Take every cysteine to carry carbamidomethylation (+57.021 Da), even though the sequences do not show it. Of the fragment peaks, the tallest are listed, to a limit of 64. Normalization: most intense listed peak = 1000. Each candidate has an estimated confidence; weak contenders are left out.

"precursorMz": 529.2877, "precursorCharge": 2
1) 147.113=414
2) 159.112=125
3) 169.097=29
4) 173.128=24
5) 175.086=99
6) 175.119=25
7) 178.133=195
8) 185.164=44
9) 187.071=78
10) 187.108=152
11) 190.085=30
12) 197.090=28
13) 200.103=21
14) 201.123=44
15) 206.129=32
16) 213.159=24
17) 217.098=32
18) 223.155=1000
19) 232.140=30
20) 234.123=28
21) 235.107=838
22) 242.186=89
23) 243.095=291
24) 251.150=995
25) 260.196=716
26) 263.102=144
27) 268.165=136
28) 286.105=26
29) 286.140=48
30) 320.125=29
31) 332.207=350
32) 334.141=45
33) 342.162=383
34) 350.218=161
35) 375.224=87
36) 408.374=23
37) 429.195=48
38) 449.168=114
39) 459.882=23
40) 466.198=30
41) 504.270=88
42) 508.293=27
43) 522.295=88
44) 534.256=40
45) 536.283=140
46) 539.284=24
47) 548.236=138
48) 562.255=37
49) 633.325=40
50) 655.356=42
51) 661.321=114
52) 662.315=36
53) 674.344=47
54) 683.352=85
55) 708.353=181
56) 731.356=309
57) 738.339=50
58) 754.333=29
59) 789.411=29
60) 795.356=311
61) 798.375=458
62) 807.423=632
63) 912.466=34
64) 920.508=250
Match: HLVGEFDLK (confidence 0.99)
Modifications: none
Calculated mass: 1056.5604 Da
Precursor mass error: +0.4 ppm
Explained intensity: 69%
From protein: UDP-N-acetylmuramate--L-alanine ligase (murC, P61676)
Position in protein: 265-273
Neutral mass: 1056.561 Da
Marked peaks:
y1 147.11
y2 260.20
y3 375.22
y4 522.30
y6 708.35
y7 807.42
y8 920.51
b2 251.15
b3 350.22
b5 536.28
b6 683.35
b7 798.38
y2-18 242.19
y5-18 633.33
y7-18 789.41
b3-18 332.21
a2 223.16
a6 655.36
int LV-28 185.16
int GE 187.07
int LV 213.16
int FD-28 235.11
int FD 263.10
int VGE 286.14
int GEF 334.14
int GEFD 449.17

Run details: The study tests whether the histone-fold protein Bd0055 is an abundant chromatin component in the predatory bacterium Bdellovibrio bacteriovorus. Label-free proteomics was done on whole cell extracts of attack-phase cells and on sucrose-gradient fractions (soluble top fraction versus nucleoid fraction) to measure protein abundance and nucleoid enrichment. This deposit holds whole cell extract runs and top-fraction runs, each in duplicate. Sample details: organism: Bdellovibrio bacteriovorus; material: cells; extract: whole cell extract; method: Q Exactive, HCD, 120 min gradient. The peptides come from proteins digested with trypsin. Fragmentation was carried out by HCD.